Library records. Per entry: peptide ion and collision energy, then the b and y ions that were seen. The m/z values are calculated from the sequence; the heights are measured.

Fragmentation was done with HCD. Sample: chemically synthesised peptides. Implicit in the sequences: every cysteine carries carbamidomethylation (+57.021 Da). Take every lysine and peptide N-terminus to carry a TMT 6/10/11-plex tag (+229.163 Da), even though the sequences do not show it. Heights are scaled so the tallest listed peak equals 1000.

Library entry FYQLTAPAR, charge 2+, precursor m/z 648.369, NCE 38
mz: 175.119 I: 1000 label: y1
mz: 668.361 I: 742 label: b3
mz: 377.239 I: 670 label: b1
mz: 540.302 I: 423 label: b2
mz: 919.500 I: 423 label: y8
mz: 882.492 I: 392 label: b5
mz: 343.209 I: 371 label: y3
mz: 781.445 I: 371 label: b4
mz: 953.529 I: 309 label: b6
mz: 414.246 I: 247 label: y4
mz: 515.294 I: 217 label: y5
mz: 628.378 I: 206 label: y6
mz: 756.436 I: 186 label: y7
mz: 1121.619 I: 103 label: b8
mz: 1050.582 I: 31 label: b7
mz: 246.156 I: 21 label: y2

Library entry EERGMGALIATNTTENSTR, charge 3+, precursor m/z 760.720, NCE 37
mz: 537.284 I: 1000 label: b8 2+
mz: 593.826 I: 980 label: b9 2+
mz: 629.345 I: 790 label: b10 2+
mz: 1094.507 I: 620 label: y10
mz: 480.742 I: 500 label: b7 2+
mz: 1023.470 I: 420 label: y9
mz: 175.119 I: 400 label: y1
mz: 808.380 I: 400 label: y7
mz: 922.422 I: 400 label: y8
mz: 477.242 I: 330 label: y4
mz: 707.332 I: 300 label: y6
mz: 679.869 I: 290 label: b11 2+
mz: 1073.561 I: 270 label: b8
mz: 736.890 I: 250 label: b12 2+
mz: 960.477 I: 220 label: b7
mz: 961.473 I: 210 label: y18 2+
mz: 359.213 I: 180 label: b1
mz: 606.284 I: 180 label: y5
mz: 1207.591 I: 160 label: y11
mz: 322.682 I: 140 label: b3 2+
mz: 787.414 I: 110 label: b13 2+
mz: 363.199 I: 80 label: y3
mz: 276.167 I: 70 label: y2
mz: 351.193 I: 70 label: b4 2+
mz: 488.255 I: 70 label: b2

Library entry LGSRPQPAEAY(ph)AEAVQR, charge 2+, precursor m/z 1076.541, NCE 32
mz: 643.409 I: 1000 label: b4
mz: 473.283 I: 990 label: y4
mz: 175.119 I: 970 label: y1
mz: 905.418 I: 620 label: y16 2+
mz: 1509.673 I: 530 label: y13
mz: 868.520 I: 510 label: b6
mz: 303.178 I: 450 label: y2
mz: 1165.653 I: 440 label: b9
mz: 987.430 I: 430 label: y8
mz: 875.922 I: 410 label: b14 2+
mz: 1284.562 I: 410 label: y11
mz: 989.485 I: 310 label: b16 2+
mz: 876.907 I: 250 label: y15 2+
mz: 402.246 I: 230 label: y3
mz: 1679.799 I: 220 label: b13
mz: 925.456 I: 170 label: b15 2+
mz: 840.403 I: 160 label: b13 2+
mz: 1849.905 I: 160 label: b15
mz: 343.254 I: 140 label: b1
mz: 1977.963 I: 120 label: b16
mz: 673.363 I: 100 label: y6
mz: 487.308 I: 90 label: b3
mz: 833.391 I: 80 label: y14 2+

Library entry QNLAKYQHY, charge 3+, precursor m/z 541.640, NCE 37
mz: 507.329 I: 1000 label: b5 2+
mz: 652.890 I: 670 label: b7 2+
mz: 588.861 I: 530 label: b6 2+
mz: 472.272 I: 370 label: b2
mz: 319.140 I: 250 label: y2
mz: 585.356 I: 180 label: b3
mz: 656.393 I: 120 label: b4
mz: 358.229 I: 100 label: b1
mz: 721.419 I: 30 label: b8 2+
mz: 182.081 I: 20 label: y1
mz: 967.520 I: 20 label: y5
mz: 610.262 I: 10 label: y4
mz: 1013.651 I: 10 label: b5

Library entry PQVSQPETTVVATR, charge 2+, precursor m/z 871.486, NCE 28
mz: 769.441 I: 1000 label: b5
mz: 973.531 I: 859 label: y9
mz: 554.350 I: 772 label: b3
mz: 1188.622 I: 576 label: y11
mz: 455.282 I: 500 label: b2
mz: 175.119 I: 467 label: y1
mz: 641.382 I: 370 label: b4
mz: 747.436 I: 315 label: y7
mz: 995.536 I: 174 label: b7
mz: 1287.690 I: 163 label: y12
mz: 347.204 I: 152 label: y3
mz: 1101.590 I: 130 label: y10
mz: 446.272 I: 120 label: y4
mz: 1296.700 I: 109 label: b10
mz: 1395.768 I: 109 label: b11
mz: 276.167 I: 76 label: y2
mz: 646.388 I: 65 label: y6
mz: 1567.853 I: 65 label: b13
mz: 545.341 I: 54 label: y5
mz: 876.479 I: 43 label: y8
mz: 1197.631 I: 43 label: b9
mz: 327.223 I: 33 label: b1

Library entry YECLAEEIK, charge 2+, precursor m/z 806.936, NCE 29
mz: 376.276 I: 1000 label: y1
mz: 1124.513 I: 720 label: b7
mz: 489.360 I: 710 label: y2
mz: 818.482 I: 670 label: y5
mz: 522.276 I: 660 label: b2
mz: 618.402 I: 560 label: y3
mz: 1237.597 I: 560 label: b8
mz: 795.391 I: 550 label: b4
mz: 393.234 I: 540 label: b1
mz: 1091.597 I: 510 label: y7
mz: 995.471 I: 480 label: b6
mz: 1220.639 I: 450 label: y8
mz: 866.428 I: 430 label: b5
mz: 747.445 I: 410 label: y4
mz: 682.307 I: 320 label: b3

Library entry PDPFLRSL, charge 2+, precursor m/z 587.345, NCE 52
mz: 442.250 I: 1000 label: b2
mz: 732.440 I: 380 label: y6
mz: 539.303 I: 210 label: b3
mz: 375.235 I: 140 label: y3
mz: 686.371 I: 110 label: b4
mz: 132.102 I: 70 label: y1
mz: 219.134 I: 60 label: y2
mz: 488.319 I: 50 label: y4
mz: 327.223 I: 20 label: b1
mz: 799.455 I: 20 label: b5
mz: 635.388 I: 10 label: y5

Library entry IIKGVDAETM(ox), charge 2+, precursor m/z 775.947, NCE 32
mz: 542.860 I: 1000 label: b6 2+
mz: 642.900 I: 630 label: b8 2+
mz: 693.424 I: 420 label: b9 2+
mz: 578.379 I: 170 label: b7 2+
mz: 343.254 I: 100 label: b1
mz: 267.101 I: 90 label: y2
mz: 485.347 I: 90 label: b5 2+
mz: 1284.793 I: 90 label: b8
mz: 1084.713 I: 70 label: b6
mz: 456.338 I: 60 label: b2
mz: 166.053 I: 50 label: y1
mz: 813.596 I: 40 label: b3
mz: 1208.639 I: 40 label: y9
mz: 969.686 I: 30 label: b5
mz: 1155.750 I: 30 label: b7
mz: 870.618 I: 20 label: b4
mz: 1095.555 I: 20 label: y8
mz: 1385.840 I: 20 label: b9

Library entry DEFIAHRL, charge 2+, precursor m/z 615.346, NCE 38
mz: 805.429 I: 1000 label: b5
mz: 621.308 I: 690 label: b3
mz: 734.392 I: 660 label: b4
mz: 345.197 I: 650 label: b1
mz: 885.494 I: 550 label: y7
mz: 549.798 I: 470 label: b7 2+
mz: 474.240 I: 390 label: b2
mz: 756.452 I: 280 label: y6
mz: 942.488 I: 200 label: b6
mz: 496.299 I: 190 label: y4
mz: 288.203 I: 150 label: y2
mz: 471.748 I: 150 label: b6 2+
mz: 425.262 I: 110 label: y3
mz: 609.383 I: 110 label: y5

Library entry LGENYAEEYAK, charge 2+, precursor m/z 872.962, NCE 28
mz: 376.276 I: 1000 label: y1
mz: 343.254 I: 990 label: b1
mz: 529.318 I: 770 label: b3
mz: 610.376 I: 760 label: y3
mz: 447.313 I: 640 label: y2
mz: 739.419 I: 560 label: y4
mz: 643.361 I: 450 label: b4
mz: 1402.669 I: 450 label: y10
mz: 939.498 I: 440 label: y6
mz: 1135.547 I: 440 label: b8
mz: 806.425 I: 430 label: b5
mz: 1006.504 I: 420 label: b7
mz: 868.461 I: 350 label: y5
mz: 1216.605 I: 350 label: y8
mz: 877.462 I: 340 label: b6
mz: 1369.647 I: 270 label: b10
mz: 400.276 I: 250 label: b2
mz: 1298.610 I: 240 label: b9
mz: 1102.562 I: 230 label: y7
mz: 1345.647 I: 70 label: y9

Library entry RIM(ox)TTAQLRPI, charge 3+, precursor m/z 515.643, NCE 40
mz: 229.155 I: 1000 label: y2
mz: 697.436 I: 740 label: y6
mz: 798.483 I: 590 label: y7
mz: 626.398 I: 520 label: y5
mz: 524.295 I: 450 label: b7 2+
mz: 498.340 I: 430 label: y4
mz: 193.639 I: 250 label: b1 2+
mz: 385.256 I: 210 label: y3
mz: 460.265 I: 200 label: b6 2+
mz: 899.531 I: 170 label: y8
mz: 499.355 I: 150 label: b2
mz: 580.837 I: 130 label: b8 2+
mz: 386.271 I: 100 label: b1
mz: 424.747 I: 60 label: b5 2+
mz: 323.699 I: 40 label: b3 2+
mz: 250.181 I: 30 label: b2 2+

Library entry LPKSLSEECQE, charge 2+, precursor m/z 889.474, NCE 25
mz: 343.254 I: 1000 label: b1
mz: 815.947 I: 850 label: b10 2+
mz: 751.918 I: 330 label: b9 2+
mz: 671.903 I: 320 label: b8 2+
mz: 607.381 I: 270 label: b7 2+
mz: 718.350 I: 220 label: y10 2+
mz: 1435.694 I: 210 label: y10
mz: 436.150 I: 140 label: y3
mz: 499.344 I: 130 label: b5 2+
mz: 276.119 I: 90 label: y2
mz: 542.860 I: 90 label: b6 2+
mz: 797.565 I: 70 label: b3
mz: 997.681 I: 50 label: b5
mz: 1342.798 I: 50 label: b8
mz: 781.267 I: 40 label: y6
mz: 565.192 I: 30 label: y4
mz: 1213.756 I: 30 label: b7
mz: 884.597 I: 20 label: b4
mz: 981.383 I: 20 label: y8
mz: 1084.713 I: 20 label: b6
mz: 440.307 I: 10 label: b2
mz: 894.351 I: 10 label: y7

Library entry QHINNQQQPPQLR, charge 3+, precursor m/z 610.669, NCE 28
mz: 610.367 I: 1000 label: y5
mz: 610.820 I: 648 label: b8 2+
mz: 546.791 I: 466 label: b7 2+
mz: 482.762 I: 352 label: b6 2+
mz: 738.426 I: 227 label: y6
mz: 305.687 I: 216 label: y5 2+
mz: 418.732 I: 148 label: b5 2+
mz: 495.288 I: 136 label: b2
mz: 866.484 I: 136 label: y7
mz: 361.711 I: 125 label: b4 2+
mz: 608.372 I: 114 label: b3
mz: 513.314 I: 80 label: y4
mz: 611.818 I: 80 label: y10 2+
mz: 722.415 I: 57 label: b4
mz: 836.458 I: 57 label: b5
mz: 175.119 I: 45 label: y1
mz: 964.516 I: 45 label: b6
mz: 304.690 I: 34 label: b3 2+
mz: 288.203 I: 23 label: y2
mz: 358.229 I: 23 label: b1
mz: 554.797 I: 23 label: y9 2+
mz: 994.543 I: 23 label: y8
mz: 1092.575 I: 23 label: b7
mz: 1108.586 I: 23 label: y9
mz: 1220.633 I: 23 label: b8
mz: 1222.629 I: 23 label: y10
mz: 433.746 I: 11 label: y7 2+
mz: 497.775 I: 11 label: y8 2+
mz: 659.347 I: 11 label: b9 2+
mz: 668.360 I: 11 label: y11 2+
mz: 771.902 I: 11 label: b11 2+

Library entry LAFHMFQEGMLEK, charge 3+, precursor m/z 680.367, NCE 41
mz: 561.360 I: 1000 label: b3
mz: 349.713 I: 630 label: b4 2+
mz: 376.276 I: 430 label: y1
mz: 414.291 I: 360 label: b2
mz: 698.419 I: 310 label: b4
mz: 505.318 I: 220 label: y2
mz: 618.402 I: 180 label: y3
mz: 343.254 I: 170 label: b1
mz: 806.464 I: 170 label: y5
mz: 415.233 I: 160 label: b5 2+
mz: 935.507 I: 100 label: y6
mz: 829.459 I: 70 label: b5
mz: 749.443 I: 60 label: y4
mz: 488.767 I: 50 label: b6 2+
mz: 645.829 I: 40 label: b9 2+
mz: 976.528 I: 30 label: b6
mz: 552.797 I: 20 label: b7 2+
mz: 1063.566 I: 20 label: y7
mz: 1210.634 I: 20 label: y8